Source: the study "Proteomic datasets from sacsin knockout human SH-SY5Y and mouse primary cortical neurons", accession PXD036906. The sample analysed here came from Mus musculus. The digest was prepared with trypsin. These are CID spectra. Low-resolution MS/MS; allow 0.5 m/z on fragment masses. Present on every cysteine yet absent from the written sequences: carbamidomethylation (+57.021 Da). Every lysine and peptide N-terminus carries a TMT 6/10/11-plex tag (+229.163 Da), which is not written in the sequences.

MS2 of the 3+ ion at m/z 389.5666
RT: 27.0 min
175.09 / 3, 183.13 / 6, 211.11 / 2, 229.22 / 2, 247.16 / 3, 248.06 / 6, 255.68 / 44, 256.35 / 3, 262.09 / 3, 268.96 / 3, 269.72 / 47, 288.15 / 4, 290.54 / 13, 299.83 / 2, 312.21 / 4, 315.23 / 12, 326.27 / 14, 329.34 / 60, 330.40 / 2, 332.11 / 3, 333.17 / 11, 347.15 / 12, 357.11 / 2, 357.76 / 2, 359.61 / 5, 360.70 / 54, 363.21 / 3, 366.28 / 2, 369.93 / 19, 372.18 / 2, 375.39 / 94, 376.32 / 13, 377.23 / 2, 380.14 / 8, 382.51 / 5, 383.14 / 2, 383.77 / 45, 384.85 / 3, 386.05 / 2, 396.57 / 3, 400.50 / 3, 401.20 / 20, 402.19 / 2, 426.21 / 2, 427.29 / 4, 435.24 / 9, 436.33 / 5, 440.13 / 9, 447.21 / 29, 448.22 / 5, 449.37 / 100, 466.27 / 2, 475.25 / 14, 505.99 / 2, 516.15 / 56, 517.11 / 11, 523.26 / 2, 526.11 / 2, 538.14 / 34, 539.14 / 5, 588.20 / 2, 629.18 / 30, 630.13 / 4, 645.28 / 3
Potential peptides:
- NGHIDIIR (0.95)
Elemental formula: C48[13C]4H88N15[15N]O14
Bond coverage: 4 of 7
From protein: Caskin-1 (Caskin1, Q6P9K8)
Position in protein: 199-206
Species: Mus musculus
Residues whose order the peaks leave open: N1-H3, I7-R8
Annotated peaks:
175.09 / 3 [?], 183.13 / 6 [?], 211.11 / 2 [?], 229.22 / 2 [?], 247.16 / 3 [?], 248.06 / 6 [?], 255.68 / 44 [?], 256.35 / 3 [?], 262.09 / 3 [?], 268.96 / 3 [?], 269.72 / 47 [b3 2+], 288.15 / 4 [y2], 290.54 / 13 [?], 299.83 / 2 [?], 312.21 / 4 [?], 315.23 / 12 [y5 2+], 326.27 / 14 [b4 2+], 329.34 / 60 [?], 330.40 / 2 [?], 332.11 / 3 [?], 333.17 / 11 [?], 347.15 / 12 [?], 357.11 / 2 [?], 357.76 / 2 [?], 359.61 / 5 [?], 360.70 / 54 [?], 363.21 / 3 [?], 366.28 / 2 [?], 369.93 / 19 [?], 372.18 / 2 [?], 375.39 / 94 [?], 376.32 / 13 [?], 377.23 / 2 [?], 380.14 / 8 [?], 382.51 / 5 [?], 383.14 / 2 [?], 383.77 / 45 [?], 384.85 / 3 [?], 386.05 / 2 [?], 396.57 / 3 [?], 400.50 / 3 [?], 401.20 / 20 [y3], 402.19 / 2 [y3 M+1], 426.21 / 2 [?], 427.29 / 4 [?], 435.24 / 9 [?], 436.33 / 5 [?], 440.13 / 9 [b6 2+], 447.21 / 29 [?], 448.22 / 5 [?], 449.37 / 100 [?], 466.27 / 2 [?], 475.25 / 14 [?], 505.99 / 2 [?], 516.15 / 56 [y4], 517.11 / 11 [y4 M+1], 523.26 / 2 [?], 526.11 / 2 [?], 538.14 / 34 [b3], 539.14 / 5 [b3 M+1], 588.20 / 2 [?], 629.18 / 30 [y5], 630.13 / 4 [y5 M+1], 645.28 / 3 [?]